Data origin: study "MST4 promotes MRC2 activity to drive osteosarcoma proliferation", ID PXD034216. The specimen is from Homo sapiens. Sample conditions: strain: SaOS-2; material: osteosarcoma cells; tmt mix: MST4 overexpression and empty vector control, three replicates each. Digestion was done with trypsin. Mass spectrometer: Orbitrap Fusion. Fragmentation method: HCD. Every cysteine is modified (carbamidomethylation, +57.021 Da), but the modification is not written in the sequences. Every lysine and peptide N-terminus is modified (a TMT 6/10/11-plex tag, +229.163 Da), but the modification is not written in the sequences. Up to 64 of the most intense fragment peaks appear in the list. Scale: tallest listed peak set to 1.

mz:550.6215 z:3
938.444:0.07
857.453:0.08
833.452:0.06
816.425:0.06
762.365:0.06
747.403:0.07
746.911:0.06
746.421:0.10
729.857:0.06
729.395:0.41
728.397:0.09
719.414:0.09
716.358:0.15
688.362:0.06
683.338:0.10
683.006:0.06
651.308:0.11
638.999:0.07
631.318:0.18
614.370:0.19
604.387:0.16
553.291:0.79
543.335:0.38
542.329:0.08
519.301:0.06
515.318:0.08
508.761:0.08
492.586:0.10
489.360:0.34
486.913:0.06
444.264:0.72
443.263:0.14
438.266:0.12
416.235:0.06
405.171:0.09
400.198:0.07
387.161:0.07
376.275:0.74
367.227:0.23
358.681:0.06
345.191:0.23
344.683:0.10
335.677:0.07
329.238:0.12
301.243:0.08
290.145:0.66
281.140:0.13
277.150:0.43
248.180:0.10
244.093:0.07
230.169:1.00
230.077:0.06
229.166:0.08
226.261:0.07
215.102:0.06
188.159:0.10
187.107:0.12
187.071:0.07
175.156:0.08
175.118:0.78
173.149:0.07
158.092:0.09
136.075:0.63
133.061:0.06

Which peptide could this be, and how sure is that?
HADYTNDDLK - near certain, 99%

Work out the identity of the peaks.
136.075 (immonium Y) | 230.169 (whole tag) | 277.150 (b3++) | 358.681 (b4++) | 367.227 (b1) | 376.275 (y1) | 400.198 (b5-H2O++) | 438.266 (b2) | 489.360 (y2) | 553.291 (b3) | 604.387 (y3) | 688.362 (a4) | 716.358 (b4) | 719.414 (y4) | 816.425 (y5-NH3) | 833.452 (y5)

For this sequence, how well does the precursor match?
Referenced to the computed m/z of 550.6227, the error is -2.2 ppm.

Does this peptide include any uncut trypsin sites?
Missed cleavages: none.

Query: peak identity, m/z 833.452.
The peak at m/z 833.452 is the ion y5, which here means the last 5 residues (NDDLK), charge 1+.

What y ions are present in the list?
y1, y2, y3, y4 and y5.